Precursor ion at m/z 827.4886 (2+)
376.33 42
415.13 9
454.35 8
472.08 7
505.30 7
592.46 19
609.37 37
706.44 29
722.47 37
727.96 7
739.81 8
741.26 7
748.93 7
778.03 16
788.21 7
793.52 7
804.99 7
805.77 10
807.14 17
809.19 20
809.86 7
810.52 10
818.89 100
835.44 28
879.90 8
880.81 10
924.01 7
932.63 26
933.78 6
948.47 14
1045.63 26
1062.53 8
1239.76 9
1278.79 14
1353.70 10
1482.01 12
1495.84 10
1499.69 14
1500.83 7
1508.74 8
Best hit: [TMT6plex]-ANGHLLLNSEK[TMT6plex]
Chance of being right: 99%
Next best: none
Molecular formula: C67[13C]8H126N18[15N]2O21 | Share of listed intensity explained: 68% | Bond coverage: 10 of 10 | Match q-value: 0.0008 | Precursor neutral mass: 1652.963 Da | Residues the ladder does not order: none
Marked peaks:
ion	m/z
precursor-H2O²⁺	818.89
y_1	376.33
b_5	722.47
b_4	609.37
y_4	706.44
b_6	835.44
y_6	932.63
y_7 or b_8-NH3	1045.63
y_3	592.46
b_10	1278.79
b_7	948.47
y_10	1353.70
b_2	415.13
y_9	1239.76
b_8	1062.53
b_3-H2O	454.35
b_3	472.08
y_2	505.30
y_6 iso1	933.78

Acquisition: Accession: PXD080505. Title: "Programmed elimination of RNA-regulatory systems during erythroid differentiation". The study's record names Homo sapiens and Mus musculus. Sample conditions: material: sorted blood reticulocytes; method: TMT multiplexed, SPS-MS3 with FAIMS; fraction: BPRP fraction 09. Proteolysis: trypsin. Tandem mass spectra were obtained by CID. Fragment m/z values are accurate only to about 0.5.